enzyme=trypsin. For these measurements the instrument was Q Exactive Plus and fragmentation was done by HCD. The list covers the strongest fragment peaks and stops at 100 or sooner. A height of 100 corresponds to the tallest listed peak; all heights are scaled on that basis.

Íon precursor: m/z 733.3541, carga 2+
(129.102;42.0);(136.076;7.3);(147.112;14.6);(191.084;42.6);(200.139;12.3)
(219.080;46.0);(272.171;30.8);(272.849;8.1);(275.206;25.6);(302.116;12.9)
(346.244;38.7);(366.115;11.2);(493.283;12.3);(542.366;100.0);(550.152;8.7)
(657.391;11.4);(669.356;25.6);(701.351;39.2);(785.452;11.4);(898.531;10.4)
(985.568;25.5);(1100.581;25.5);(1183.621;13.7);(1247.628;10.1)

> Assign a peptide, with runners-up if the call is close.
1. M[Oxidation]AM[Oxidation]DSLQDPVAKK - 99%

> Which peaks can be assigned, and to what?
y5 at 542.366; b2 at 219.080; a2 at 191.084; y1-18 at 129.102; precursor-64^2 at 701.351; y3 at 346.244; y2 at 275.206; y10 at 1100.581; y9 at 985.568; y1 at 147.112; y11-64 at 1183.621; b3-64 at 302.116; y9^2 at 493.283; internal AK at 200.139; y7 at 785.452; y6 at 657.391; b3 at 366.115; y8 at 898.531; y11 at 1247.628

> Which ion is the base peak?
m/z: 542.366 | Ion: y5 | Description: the last 5 residues (PVAKK), charge 1+

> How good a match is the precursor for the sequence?
m/z (calc) = 733.3549; error = -1.1 ppm.